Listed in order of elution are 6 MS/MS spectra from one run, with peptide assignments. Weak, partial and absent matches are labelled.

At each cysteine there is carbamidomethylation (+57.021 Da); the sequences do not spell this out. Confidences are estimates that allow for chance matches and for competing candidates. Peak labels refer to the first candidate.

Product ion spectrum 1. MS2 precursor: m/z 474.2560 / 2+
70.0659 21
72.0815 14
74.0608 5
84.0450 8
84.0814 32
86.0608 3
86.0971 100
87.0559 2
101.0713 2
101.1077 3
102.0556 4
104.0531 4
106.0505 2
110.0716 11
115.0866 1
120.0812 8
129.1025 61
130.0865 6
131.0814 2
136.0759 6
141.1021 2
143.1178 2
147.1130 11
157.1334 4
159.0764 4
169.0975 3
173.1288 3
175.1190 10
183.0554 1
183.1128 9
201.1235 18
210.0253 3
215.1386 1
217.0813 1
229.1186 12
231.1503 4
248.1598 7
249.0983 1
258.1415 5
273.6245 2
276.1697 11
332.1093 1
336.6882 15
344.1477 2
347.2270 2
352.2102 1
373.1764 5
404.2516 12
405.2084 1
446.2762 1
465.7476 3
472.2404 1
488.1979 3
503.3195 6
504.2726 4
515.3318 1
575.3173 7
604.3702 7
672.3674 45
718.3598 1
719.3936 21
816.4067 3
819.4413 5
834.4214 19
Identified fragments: 147.1130 is y1, 248.1598 is y2, 347.2270 is y3, 404.2516 is y4, 503.3195 is y5, 604.3702 is y6, 719.3936 is y7, 834.4214 is y8, 229.1186 is b2, 344.1477 is b3, 129.1025 is y1-H2O, 130.0865 is y1-NH3, 816.4067 is y8-H2O, 201.1235 is a2, 465.7476 is prec-NH3++, 217.0813 is internal-DT, 332.1093 is internal-N[+0.9840]DT, 72.0815 is immonium V, 74.0608 is immonium T, 84.0814 is immonium K-NH3, 86.0971 is immonium L/I, 101.1077 is immonium K
Peptide: LN[+0.9840]DTVGVTK
Chance of being right: 0.99
PTMs: deamidation on N2; Precursor error: +0.3 ppm; Protein's organism: Homo sapiens; Observed mass: 946.497 Da

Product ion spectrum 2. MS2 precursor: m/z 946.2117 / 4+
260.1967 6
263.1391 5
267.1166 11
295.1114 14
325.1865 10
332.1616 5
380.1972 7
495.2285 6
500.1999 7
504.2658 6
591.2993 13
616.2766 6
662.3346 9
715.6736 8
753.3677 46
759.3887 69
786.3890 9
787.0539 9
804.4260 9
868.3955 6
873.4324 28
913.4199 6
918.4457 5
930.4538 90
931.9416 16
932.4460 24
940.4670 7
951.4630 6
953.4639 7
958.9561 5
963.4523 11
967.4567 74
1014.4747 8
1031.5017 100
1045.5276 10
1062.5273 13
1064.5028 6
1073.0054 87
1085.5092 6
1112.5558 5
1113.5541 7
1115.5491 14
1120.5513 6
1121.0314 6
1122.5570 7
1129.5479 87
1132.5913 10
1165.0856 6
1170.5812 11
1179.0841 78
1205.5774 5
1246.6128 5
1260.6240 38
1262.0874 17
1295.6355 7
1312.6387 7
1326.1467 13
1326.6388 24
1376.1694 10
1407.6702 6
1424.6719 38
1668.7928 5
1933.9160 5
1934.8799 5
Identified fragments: 260.1967 is y2, 504.2658 is y4, 591.2993 is y5, 662.3346 is y6, 759.3887 is y7, 380.1972 is y7++, 873.4324 is y8, 930.4538 is y9, 1031.5017 is y10, 1424.6719 is y13, 616.2766 is b5, 963.4523 is b8, 1062.5273 is b9, 931.9416 is b16++, 1933.9160 is b17, 967.4567 is b17++, 1073.0054 is b19++, 715.6736 is b19+++, 1129.5479 is b20++, 753.3677 is b20+++, 1179.0841 is b21++, 786.3890 is b21+++, 1260.6240 is b22++, 1326.1467 is b23++, 913.4199 is y9-NH3, 1014.4747 is y10-NH3, 1112.5558 is y11-H2O, 1113.5541 is y11-NH3, 951.4630 is y18-NH3++, 1064.5028 is b19-NH3++, 1120.5513 is b20-H2O++, 1121.0314 is b20-NH3++, 1170.5812 is b21-NH3++, 263.1391 is internal-VY, 267.1166 is internal-YM-CO, 295.1114 is internal-YM, 325.1865 is internal-PNL, 332.1616 is internal-MVT, 495.2285 is internal-YMVT, 500.1999 is internal-PASDE, 932.4460 is b16++ isotope, 1326.6388 is b23++ isotope
Peptide: YLSDHSFLVSQGDREQAPNLVYMVTGNPASDEIK via the M+1 peak
Chance of being right: 0.90
PTMs: none; Protein's organism: Homo sapiens; Observed mass: 3780.818 Da (M+1 peak)

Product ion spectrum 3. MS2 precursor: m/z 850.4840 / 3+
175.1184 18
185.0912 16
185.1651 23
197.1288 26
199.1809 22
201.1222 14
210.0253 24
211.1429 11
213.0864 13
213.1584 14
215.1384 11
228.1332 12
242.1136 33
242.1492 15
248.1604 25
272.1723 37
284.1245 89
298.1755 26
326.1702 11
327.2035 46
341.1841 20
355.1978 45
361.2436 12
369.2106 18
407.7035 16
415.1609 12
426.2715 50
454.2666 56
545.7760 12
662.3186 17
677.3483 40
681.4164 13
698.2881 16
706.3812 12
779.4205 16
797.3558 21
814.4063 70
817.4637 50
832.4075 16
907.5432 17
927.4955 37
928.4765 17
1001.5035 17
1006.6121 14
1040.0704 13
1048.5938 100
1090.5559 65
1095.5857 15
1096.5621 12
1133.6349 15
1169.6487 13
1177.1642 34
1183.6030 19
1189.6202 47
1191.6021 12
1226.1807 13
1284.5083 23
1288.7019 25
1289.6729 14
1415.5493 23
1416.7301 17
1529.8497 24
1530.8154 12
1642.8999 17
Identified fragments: 248.1604 is y2, 361.2436 is y3, 677.3483 is y6, 814.4063 is y7, 407.7035 is y7++, 927.4955 is y8, 1090.5559 is y9, 545.7760 is y9++, 1189.6202 is y10, 1288.7019 is y11, 1416.7301 is y12, 1529.8497 is y13, 1642.8999 is y14, 1048.5938 is y18++, 1133.6349 is y20++, 1177.1642 is y21++, 817.4637 is y22+++, 197.1288 is b2, 341.1841 is b4, 454.2666 is b5, 779.4205 is b8, 1040.0704 is y18-NH3++, 426.2715 is a5, 185.0912 is internal-PS, 211.1429 is internal-LP, 213.0864 is internal-PD, 215.1384 is internal-IT, 228.1332 is internal-QV, 242.1136 is internal-PSG, 242.1492 is internal-LQ, 326.1702 is internal-LPD, 327.2035 is internal-QVV, 355.1978 is internal-PSGL
Peptide: VPSGLPDLKLLQVVYLHSNN[+0.9840]ITK
Chance of being right: 0.65
Next best: VPSGLPDLKLLQVVYLHSN[+0.9840]NITK 0.35
Protein's organism: Homo sapiens; Observed mass: 2548.430 Da

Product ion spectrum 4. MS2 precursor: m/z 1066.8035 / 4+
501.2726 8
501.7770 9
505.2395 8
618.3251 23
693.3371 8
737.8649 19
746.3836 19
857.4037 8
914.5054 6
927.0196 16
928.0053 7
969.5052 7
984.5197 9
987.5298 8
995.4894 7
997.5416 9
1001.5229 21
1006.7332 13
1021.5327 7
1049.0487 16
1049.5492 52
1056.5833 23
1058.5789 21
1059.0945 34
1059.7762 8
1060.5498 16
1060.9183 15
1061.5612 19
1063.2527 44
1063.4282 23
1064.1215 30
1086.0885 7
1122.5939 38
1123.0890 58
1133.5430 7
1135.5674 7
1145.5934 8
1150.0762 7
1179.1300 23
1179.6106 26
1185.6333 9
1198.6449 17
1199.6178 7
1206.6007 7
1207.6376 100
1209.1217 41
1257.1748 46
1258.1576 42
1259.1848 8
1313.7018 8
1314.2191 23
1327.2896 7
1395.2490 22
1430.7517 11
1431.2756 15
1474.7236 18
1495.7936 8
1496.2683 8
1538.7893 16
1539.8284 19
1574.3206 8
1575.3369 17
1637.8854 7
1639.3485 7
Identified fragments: 927.0196 is y16++, 984.5197 is y17++, 1049.0487 is y18++, 1122.5939 is y19++, 1179.1300 is y20++, 1207.6376 is y21++, 1257.1748 is y22++, 1313.7018 is y23++, 1395.2490 is y24++, 1430.7517 is y25++, 1538.7893 is y27++, 1574.3206 is y28++, 1135.5674 is y30+++, 505.2395 is b5, 618.3251 is b6, 746.3836 is b8, 987.5298 is b10, 1474.7236 is b15, 1198.6449 is y21-H2O++, 969.5052 is b10-H2O, 1049.5492 is y18++ isotope, 1123.0890 is y19++ isotope
Peptide: FQSAAIGALQEASEAYLVGLFEDTNLCAIHAKRVTIMPK via the M+1 peak
Chance of being right: 0.90
PTMs: only the fixed ones; Protein's organism: Homo sapiens; Observed mass: 4263.185 Da (M+1 peak)

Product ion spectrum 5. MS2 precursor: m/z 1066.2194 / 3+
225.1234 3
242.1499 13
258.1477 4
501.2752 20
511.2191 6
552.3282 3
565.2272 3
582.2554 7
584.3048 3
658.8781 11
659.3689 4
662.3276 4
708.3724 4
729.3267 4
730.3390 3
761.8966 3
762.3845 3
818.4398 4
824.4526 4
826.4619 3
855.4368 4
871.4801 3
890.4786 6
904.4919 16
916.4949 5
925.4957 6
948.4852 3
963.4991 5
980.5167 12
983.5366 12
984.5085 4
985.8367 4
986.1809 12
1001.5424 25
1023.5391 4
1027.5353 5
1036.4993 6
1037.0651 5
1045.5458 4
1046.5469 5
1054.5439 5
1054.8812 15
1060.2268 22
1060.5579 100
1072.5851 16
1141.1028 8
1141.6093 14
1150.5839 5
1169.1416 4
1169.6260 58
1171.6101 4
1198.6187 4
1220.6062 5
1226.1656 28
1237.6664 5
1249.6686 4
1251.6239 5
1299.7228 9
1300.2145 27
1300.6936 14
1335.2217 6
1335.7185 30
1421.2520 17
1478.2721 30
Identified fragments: 552.3282 is y9++, 658.8781 is y11++, 916.4949 is y15++, 980.5167 is y16++, 1037.0651 is y17++, 1072.5851 is y18++, 1141.1028 is y19++, 1169.6260 is y20++, 1226.1656 is y21++, 1335.2217 is y23++, 1421.2520 is y25++, 1478.2721 is y26++, 1023.5391 is y27+++, 242.1499 is b2, 826.4619 is y7-NH3, 225.1234 is b2-NH3, 511.2191 is b5-NH3, 582.2554 is b6-NH3, 729.3267 is b7-NH3, 1036.4993 is b10-NH3, 1220.6062 is b12-NH3, 1060.2268 is prec-H2O+++, 1060.5579 is prec-NH3+++, 1141.6093 is y19++ isotope
Peptide: QLNGDAFIGHALQWTLDNVFLSTPNLRR
Chance of being right: 0.90
PTMs: none; Precursor error: -6.7 ppm; Protein's organism: Homo sapiens; Observed mass: 3195.636 Da

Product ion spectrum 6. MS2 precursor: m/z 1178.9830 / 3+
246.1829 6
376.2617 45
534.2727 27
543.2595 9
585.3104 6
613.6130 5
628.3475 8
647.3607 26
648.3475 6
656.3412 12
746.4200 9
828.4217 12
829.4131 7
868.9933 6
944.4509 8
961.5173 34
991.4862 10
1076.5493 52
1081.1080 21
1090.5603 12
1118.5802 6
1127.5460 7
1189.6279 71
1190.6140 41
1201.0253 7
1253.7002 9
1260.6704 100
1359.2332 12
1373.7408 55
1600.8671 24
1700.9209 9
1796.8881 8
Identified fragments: 246.1829 is y2, 534.2727 is y5, 647.3607 is y6, 746.4200 is y7, 961.5173 is y9, 1076.5493 is y10, 1260.6704 is y12, 1373.7408 is y13, 1600.8671 is y15, 543.2595 is b5, 656.3412 is b6, 828.4217 is b8, 991.4862 is b9, 1090.5603 is b10, 1189.6279 is b11, 1081.1080 is b20++, 628.3475 is a6
Peptide: APSTWLTAYVVKVFSLAVNLIAIDSQVLCGAVK via the M+1 peak
Chance of being right: 0.90
PTMs: only the fixed ones; Protein's organism: Homo sapiens; Observed mass: 3533.927 Da (M+1 peak)

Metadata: The sample was sourced from Homo sapiens. Sample details: material: lung tissue; clinical group: adjacent non-malignant lung tissue; method: nanoLC-MS/MS, Q Exactive Plus, data-dependent, label-free. Peptides were produced with trypsin as the protease. The method of fragmentation was HCD.